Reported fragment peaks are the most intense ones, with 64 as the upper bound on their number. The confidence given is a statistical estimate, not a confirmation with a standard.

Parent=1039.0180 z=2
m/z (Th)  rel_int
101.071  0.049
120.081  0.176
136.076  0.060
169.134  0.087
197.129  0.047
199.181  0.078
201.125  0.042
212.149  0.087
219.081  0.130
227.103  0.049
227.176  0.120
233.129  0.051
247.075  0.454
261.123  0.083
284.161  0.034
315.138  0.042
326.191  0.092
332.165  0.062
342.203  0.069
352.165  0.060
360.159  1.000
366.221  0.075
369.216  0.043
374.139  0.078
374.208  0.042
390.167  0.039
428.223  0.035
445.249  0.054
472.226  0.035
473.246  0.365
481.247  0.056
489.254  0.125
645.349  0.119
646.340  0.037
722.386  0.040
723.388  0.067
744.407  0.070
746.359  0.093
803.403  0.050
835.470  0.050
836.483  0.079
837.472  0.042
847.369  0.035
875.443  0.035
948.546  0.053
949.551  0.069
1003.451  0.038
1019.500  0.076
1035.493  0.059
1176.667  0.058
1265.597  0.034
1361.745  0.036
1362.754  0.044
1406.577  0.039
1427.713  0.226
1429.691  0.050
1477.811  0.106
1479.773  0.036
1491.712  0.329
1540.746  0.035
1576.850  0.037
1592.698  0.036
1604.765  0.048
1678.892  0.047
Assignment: DMIILPEM(+15.99)VGSMVGVYNGK(+8.01) - firm
Elemental formula: C84[13C]6H149N19[15N]2O28S3
Monoisotopic mass: 2076.0185 Da
Explained intensity: 64%
Source protein: Small ribosomal subunit protein uS19 (RPS15, P62841)
Position in protein: 82-100
Species: Homo sapiens
Measured neutral mass: 2076.021 Da
Matched peaks:
m/z 136.08: immonium Y
m/z 199.18: int II-CO
m/z 212.15: y2
m/z 219.08: a2
m/z 227.10: int PE
m/z 227.18: int II
m/z 247.08: b2
m/z 326.19: y3
m/z 332.17: a3
m/z 360.16: b3
m/z 374.14: int PEM(+15.99)
m/z 445.25: a4
m/z 472.23: y4-NH3
m/z 473.25: b4
m/z 489.25: y4
m/z 645.35: y6
m/z 744.41: y7
m/z 746.36: y14²⁺
m/z 875.44: y8
m/z 1019.50: y10
m/z 1265.60: y12
m/z 1427.71: y14-CH4SO
m/z 1491.71: y14
m/z 1604.77: y15

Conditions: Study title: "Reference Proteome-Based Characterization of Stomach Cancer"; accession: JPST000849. This one is from Homo sapiens. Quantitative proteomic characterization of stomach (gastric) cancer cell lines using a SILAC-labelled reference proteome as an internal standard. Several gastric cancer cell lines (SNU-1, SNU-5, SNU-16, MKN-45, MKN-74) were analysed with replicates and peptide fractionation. Sample details: strain: SNU-1; material: cells; health: stomach cancer; fraction: fraction 7. The proteins had been digested by trypsin. How were the spectra acquired? On Q Exactive, using HCD.